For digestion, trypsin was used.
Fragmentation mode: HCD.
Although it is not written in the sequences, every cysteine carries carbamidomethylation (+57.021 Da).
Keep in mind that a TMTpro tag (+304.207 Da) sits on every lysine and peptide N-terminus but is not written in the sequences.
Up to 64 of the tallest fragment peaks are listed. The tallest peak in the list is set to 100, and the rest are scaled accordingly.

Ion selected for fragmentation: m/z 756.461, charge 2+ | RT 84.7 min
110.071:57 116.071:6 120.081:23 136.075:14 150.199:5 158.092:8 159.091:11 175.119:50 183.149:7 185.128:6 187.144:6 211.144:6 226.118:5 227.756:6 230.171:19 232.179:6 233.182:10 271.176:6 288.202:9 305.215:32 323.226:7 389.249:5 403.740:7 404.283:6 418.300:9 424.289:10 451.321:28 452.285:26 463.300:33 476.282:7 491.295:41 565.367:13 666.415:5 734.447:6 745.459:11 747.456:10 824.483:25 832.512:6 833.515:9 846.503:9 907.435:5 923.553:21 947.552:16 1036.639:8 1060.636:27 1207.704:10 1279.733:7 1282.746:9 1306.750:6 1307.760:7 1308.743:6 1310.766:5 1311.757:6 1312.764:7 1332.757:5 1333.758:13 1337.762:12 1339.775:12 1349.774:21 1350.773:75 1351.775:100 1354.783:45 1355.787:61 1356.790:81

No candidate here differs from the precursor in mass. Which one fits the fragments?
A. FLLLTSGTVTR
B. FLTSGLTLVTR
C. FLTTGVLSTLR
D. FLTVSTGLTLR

(C)

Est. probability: 99%
Fragment ions:
- 175.12: y1
- 305.22: whole tag
- 1060.64: y10
- 452.29: b1
- 824.48: b5
- 120.08: Imm-F
- 923.55: b6
- 947.55: y9
- 565.37: b2
- 745.46: y7
- 424.29: a1
- 747.46: precursor-18^2+
- 288.20: y2
- 846.50: y8
- 158.09: y1-17
- 1036.64: b7
- 476.28: y4
- 271.18: y2-17
- 389.25: y3
- 666.42: b3